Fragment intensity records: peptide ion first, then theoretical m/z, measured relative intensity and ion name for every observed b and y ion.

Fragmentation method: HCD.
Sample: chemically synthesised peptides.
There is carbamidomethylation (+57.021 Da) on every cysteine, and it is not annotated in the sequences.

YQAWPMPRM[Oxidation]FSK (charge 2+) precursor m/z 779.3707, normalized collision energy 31
#1 m/z 147.113, Int. 7 <y1>
#2 m/z 234.145, Int. 5 <y2>
#3 m/z 292.129, Int. 92 <b2>
#4 m/z 363.166, Int. 100 <b3>
#5 m/z 391.205, Int. 2 <y6(2+)>
#6 m/z 505.252, Int. 18 <y8(2+)>
#7 m/z 549.246, Int. 10 <b4>
#8 m/z 598.291, Int. 10 <y9(2+)>
#9 m/z 633.810, Int. 5 <y10(2+)>
#10 m/z 646.298, Int. 2 <b5>
#11 m/z 697.839, Int. 3 <y11(2+)>
#12 m/z 777.339, Int. 2 <b6>
#13 m/z 781.403, Int. 15 <y6>
#14 m/z 912.443, Int. 5 <y7>
#15 m/z 1009.496, Int. 84 <y8>
#16 m/z 1195.575, Int. 11 <y9>
#17 m/z 1266.612, Int. 14 <y10>

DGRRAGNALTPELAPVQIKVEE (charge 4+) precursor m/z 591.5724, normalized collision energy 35
#1 m/z 148.060, Int. 8 <y1>
#2 m/z 277.103, Int. 1 <y2>
#3 m/z 456.244, Int. 2 <b9(2+)>
#4 m/z 471.269, Int. 28 <y8(2+)>
#5 m/z 504.266, Int. 7 <y4>
#6 m/z 506.768, Int. 19 <b10(2+)>
#7 m/z 507.271, Int. 8 <b15(3+)>
#8 m/z 617.350, Int. 7 <y5>
#9 m/z 619.815, Int. 100 <b12(2+)>
#10 m/z 663.373, Int. 3 <b19(3+)>
#11 m/z 676.357, Int. 44 <b13(2+)>
#12 m/z 711.876, Int. 42 <b14(2+)>
#13 m/z 745.409, Int. 9 <y6>
#14 m/z 809.937, Int. 1 <b16(2+)>
#15 m/z 844.477, Int. 4 <y7>
#16 m/z 873.966, Int. 1 <b17(2+)>
#17 m/z 941.530, Int. 8 <y8>

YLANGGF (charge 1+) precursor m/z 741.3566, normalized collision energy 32
#1 m/z 166.086, Int. 35 <y1>
#2 m/z 223.108, Int. 12 <y2>
#3 m/z 277.155, Int. 100 <b2>
#4 m/z 280.129, Int. 25 <y3>
#5 m/z 348.192, Int. 29 <b3>
#6 m/z 394.172, Int. 16 <y4>
#7 m/z 462.235, Int. 6 <b4>
#8 m/z 465.209, Int. 11 <y5>
#9 m/z 519.256, Int. 8 <b5>
#10 m/z 578.293, Int. 3 <y6>

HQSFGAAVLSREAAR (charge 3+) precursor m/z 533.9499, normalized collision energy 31
#1 m/z 175.119, Int. 4 <y1>
#2 m/z 266.125, Int. 18 <b2>
#3 m/z 317.193, Int. 3 <y3>
#4 m/z 486.783, Int. 1 <y9(2+)>
#5 m/z 550.812, Int. 10 <y11(2+)>
#6 m/z 624.346, Int. 11 <y12(2+)>
#7 m/z 667.862, Int. 100 <y13(2+)>
#8 m/z 699.321, Int. 3 <b7>
#9 m/z 731.892, Int. 73 <y14(2+)>
#10 m/z 798.389, Int. 1 <b8>

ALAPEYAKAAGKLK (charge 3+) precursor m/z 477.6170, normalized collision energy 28
#1 m/z 147.113, Int. 6 <y1>
#2 m/z 185.128, Int. 79 <b2>
#3 m/z 256.166, Int. 13 <b3>
#4 m/z 260.197, Int. 5 <y2>
#5 m/z 445.313, Int. 2 <y4>
#6 m/z 475.295, Int. 5 <y9(2+)>
#7 m/z 516.350, Int. 2 <y5>
#8 m/z 539.816, Int. 6 <y10(2+)>
#9 m/z 587.388, Int. 4 <y6>
#10 m/z 588.343, Int. 85 <y11(2+)>
#11 m/z 623.861, Int. 100 <y12(2+)>
#12 m/z 680.403, Int. 5 <y13(2+)>
#13 m/z 715.482, Int. 2 <y7>
#14 m/z 786.520, Int. 3 <y8>
#15 m/z 949.583, Int. 3 <y9>
#16 m/z 1078.625, Int. 2 <y10>

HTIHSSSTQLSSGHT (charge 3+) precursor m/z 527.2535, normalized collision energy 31
#1 m/z 120.066, Int. 47 <y1>
#2 m/z 239.114, Int. 20 <b2>
#3 m/z 245.132, Int. 28 <b4(2+)>
#4 m/z 257.124, Int. 16 <y2>
#5 m/z 288.648, Int. 34 <b5(2+)>
#6 m/z 301.151, Int. 6 <y6(2+)>
#7 m/z 314.146, Int. 20 <y3>
#8 m/z 332.164, Int. 30 <b6(2+)>
#9 m/z 352.198, Int. 11 <b3>
#10 m/z 375.680, Int. 25 <b7(2+)>
#11 m/z 401.178, Int. 23 <y4>
#12 m/z 415.704, Int. 6 <y8(2+)>
#13 m/z 426.204, Int. 18 <b8(2+)>
#14 m/z 488.210, Int. 100 <y5>
#15 m/z 489.257, Int. 19 <b4>
#16 m/z 490.233, Int. 68 <b9(2+)>
#17 m/z 546.775, Int. 14 <b10(2+)>
#18 m/z 601.294, Int. 81 <y6>
#19 m/z 662.318, Int. 6 <b13(2+)>
#20 m/z 663.321, Int. 9 <b6>
#21 m/z 721.847, Int. 15 <y14(2+)>
#22 m/z 729.353, Int. 19 <y7>
#23 m/z 730.847, Int. 14 <b14(2+)>
#24 m/z 750.353, Int. 6 <b7>
#25 m/z 830.400, Int. 15 <y8>
#26 m/z 851.401, Int. 7 <b8>
#27 m/z 917.432, Int. 14 <y9>
#28 m/z 979.459, Int. 13 <b9>
#29 m/z 1004.464, Int. 7 <y10>
#30 m/z 1091.496, Int. 7 <y11>

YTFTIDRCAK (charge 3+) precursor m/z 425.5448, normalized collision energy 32
#1 m/z 147.113, Int. 34 <y1>
#2 m/z 218.150, Int. 6 <y2>
#3 m/z 265.118, Int. 14 <b2>
#4 m/z 267.644, Int. 7 <y4(2+)>
#5 m/z 325.158, Int. 2 <y5(2+)>
#6 m/z 378.181, Int. 8 <y3>
#7 m/z 381.700, Int. 26 <y6(2+)>
#8 m/z 432.224, Int. 97 <y7(2+)>
#9 m/z 505.758, Int. 93 <y8(2+)>
#10 m/z 534.282, Int. 36 <y4>
#11 m/z 556.282, Int. 41 <y9(2+)>
#12 m/z 649.309, Int. 67 <y5>
#13 m/z 762.393, Int. 73 <y6>
#14 m/z 863.440, Int. 100 <y7>
#15 m/z 1010.509, Int. 3 <y8>

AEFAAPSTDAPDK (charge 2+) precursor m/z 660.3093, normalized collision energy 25
#1 m/z 147.113, Int. 3 <y1>
#2 m/z 201.087, Int. 19 <b2>
#3 m/z 348.155, Int. 21 <b3>
#4 m/z 359.193, Int. 8 <y3>
#5 m/z 415.698, Int. 10 <y8(2+)>
#6 m/z 419.193, Int. 16 <b4>
#7 m/z 430.230, Int. 5 <y4>
#8 m/z 451.217, Int. 5 <y9(2+)>
#9 m/z 490.230, Int. 19 <b5>
#10 m/z 560.269, Int. 14 <y11(2+)>
#11 m/z 646.304, Int. 2 <y6>
#12 m/z 733.336, Int. 4 <y7>
#13 m/z 830.389, Int. 100 <y8>
#14 m/z 901.426, Int. 34 <y9>
#15 m/z 972.463, Int. 19 <y10>
#16 m/z 1119.532, Int. 14 <y11>

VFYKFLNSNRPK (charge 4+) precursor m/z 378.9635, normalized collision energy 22
#1 m/z 147.113, Int. 2 <y1>
#2 m/z 244.166, Int. 2 <y2>
#3 m/z 247.144, Int. 6 <b2>
#4 m/z 301.174, Int. 3 <y5(2+)>
#5 m/z 358.196, Int. 5 <y6(2+)>
#6 m/z 368.549, Int. 3 <y9(3+)>
#7 m/z 400.267, Int. 1 <y3>
#8 m/z 414.738, Int. 4 <y7(2+)>
#9 m/z 422.903, Int. 58 <y10(3+)>
#10 m/z 471.926, Int. 100 <y11(3+)>
#11 m/z 488.272, Int. 26 <y8(2+)>
#12 m/z 514.310, Int. 3 <y4>
#13 m/z 552.320, Int. 30 <y9(2+)>
#14 m/z 601.342, Int. 7 <y5>
#15 m/z 633.851, Int. 17 <y10(2+)>
#16 m/z 715.385, Int. 5 <y6>

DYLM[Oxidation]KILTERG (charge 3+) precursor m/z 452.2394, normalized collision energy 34
#1 m/z 232.140, Int. 13 <y2>
#2 m/z 279.098, Int. 23 <b2>
#3 m/z 361.183, Int. 16 <y3>
#4 m/z 392.182, Int. 10 <b3>
#5 m/z 408.751, Int. 10 <y7(2+)>
#6 m/z 462.231, Int. 85 <y4>
#7 m/z 482.268, Int. 22 <y8(2+)>
#8 m/z 538.810, Int. 13 <y9(2+)>
#9 m/z 539.217, Int. 6 <b4>
#10 m/z 575.315, Int. 100 <y5>
#11 m/z 688.399, Int. 48 <y6>
#12 m/z 780.396, Int. 5 <b6>
#13 m/z 816.494, Int. 42 <y7>

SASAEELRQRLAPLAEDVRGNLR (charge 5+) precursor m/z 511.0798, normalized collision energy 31
#1 m/z 159.076, Int. 12 <b2>
#2 m/z 175.119, Int. 2 <y1>
#3 m/z 357.722, Int. 100 <y6(2+)>
#4 m/z 415.236, Int. 2 <y7(2+)>
#5 m/z 459.267, Int. 1 <y4>
#6 m/z 515.275, Int. 2 <y9(2+)>
#7 m/z 527.306, Int. 1 <y14(3+)>
#8 m/z 620.344, Int. 2 <y11(2+)>
#9 m/z 761.920, Int. 1 <b14(2+)>
#10 m/z 797.439, Int. 2 <b15(2+)>

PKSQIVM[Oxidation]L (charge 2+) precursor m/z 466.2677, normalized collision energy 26
#1 m/z 132.102, Int. 73 <y1>
#2 m/z 226.155, Int. 20 <b2>
#3 m/z 279.137, Int. 100 <y2>
#4 m/z 327.203, Int. 10 <b6(2+)>
#5 m/z 378.206, Int. 37 <y3>
#6 m/z 400.720, Int. 34 <b7(2+)>
#7 m/z 441.246, Int. 11 <b4>
#8 m/z 491.290, Int. 4 <y4>
#9 m/z 554.330, Int. 35 <b5>
#10 m/z 653.398, Int. 93 <b6>
#11 m/z 706.380, Int. 5 <y6>
#12 m/z 800.433, Int. 34 <b7>
#13 m/z 834.475, Int. 9 <y7>

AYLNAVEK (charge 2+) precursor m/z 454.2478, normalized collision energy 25
#1 m/z 147.113, Int. 3 <y1>
#2 m/z 235.108, Int. 30 <b2>
#3 m/z 276.155, Int. 5 <y2>
#4 m/z 337.198, Int. 3 <y6(2+)>
#5 m/z 348.192, Int. 2 <b3>
#6 m/z 375.224, Int. 3 <y3>
#7 m/z 418.729, Int. 8 <y7(2+)>
#8 m/z 446.261, Int. 6 <y4>
#9 m/z 560.304, Int. 31 <y5>
#10 m/z 673.388, Int. 100 <y6>
#11 m/z 836.451, Int. 9 <y7>

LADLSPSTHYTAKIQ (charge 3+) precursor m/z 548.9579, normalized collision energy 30
#1 m/z 147.076, Int. 20 <y1>
#2 m/z 185.128, Int. 43 <b2>
#3 m/z 260.160, Int. 17 <y2>
#4 m/z 300.155, Int. 42 <b3>
#5 m/z 388.255, Int. 6 <y3>
#6 m/z 430.735, Int. 3 <y7(2+)>
#7 m/z 459.293, Int. 4 <y4>
#8 m/z 500.271, Int. 6 <b5>
#9 m/z 524.775, Int. 7 <y9(2+)>
#10 m/z 560.340, Int. 6 <y5>
#11 m/z 573.301, Int. 82 <y10(2+)>
#12 m/z 616.817, Int. 71 <y11(2+)>
#13 m/z 673.359, Int. 29 <y12(2+)>
#14 m/z 693.357, Int. 7 <b13(2+)>
#15 m/z 723.404, Int. 9 <y6>
#16 m/z 730.873, Int. 100 <y13(2+)>
#17 m/z 766.391, Int. 54 <y14(2+)>
#18 m/z 860.462, Int. 11 <y7>
#19 m/z 1145.595, Int. 13 <y10>
#20 m/z 1232.627, Int. 4 <y11>